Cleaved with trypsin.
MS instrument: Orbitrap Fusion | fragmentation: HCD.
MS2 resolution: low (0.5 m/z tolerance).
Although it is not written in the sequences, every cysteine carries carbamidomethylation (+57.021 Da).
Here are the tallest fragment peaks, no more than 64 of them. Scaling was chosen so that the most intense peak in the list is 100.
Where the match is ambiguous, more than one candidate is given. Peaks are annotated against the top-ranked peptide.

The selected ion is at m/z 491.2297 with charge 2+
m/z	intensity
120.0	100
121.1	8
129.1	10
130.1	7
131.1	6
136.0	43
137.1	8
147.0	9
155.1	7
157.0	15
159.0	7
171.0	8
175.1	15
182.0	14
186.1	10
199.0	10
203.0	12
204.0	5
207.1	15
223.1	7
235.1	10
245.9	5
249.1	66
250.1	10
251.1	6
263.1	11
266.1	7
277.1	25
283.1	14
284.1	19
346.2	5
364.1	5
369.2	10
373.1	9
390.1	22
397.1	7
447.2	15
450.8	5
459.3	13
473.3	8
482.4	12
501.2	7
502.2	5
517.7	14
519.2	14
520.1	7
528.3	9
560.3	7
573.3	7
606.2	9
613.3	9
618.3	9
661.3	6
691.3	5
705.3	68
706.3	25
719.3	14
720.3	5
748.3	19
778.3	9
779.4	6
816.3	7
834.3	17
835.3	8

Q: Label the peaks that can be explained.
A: y1-H2O at 129.1 | y1 at 147.0 | a2 at 249.1 | b2 at 277.1 | b3 at 364.1 | y3-NH3 at 373.1 | y3 at 390.1 | parent-H2O++ at 482.4 | y4-H2O at 501.2 | y4 at 519.2 | y5 at 618.3 | y6 at 705.3 | y7-H2O at 816.3 | y7 at 834.3

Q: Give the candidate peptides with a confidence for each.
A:
1. FESVENEK (99%)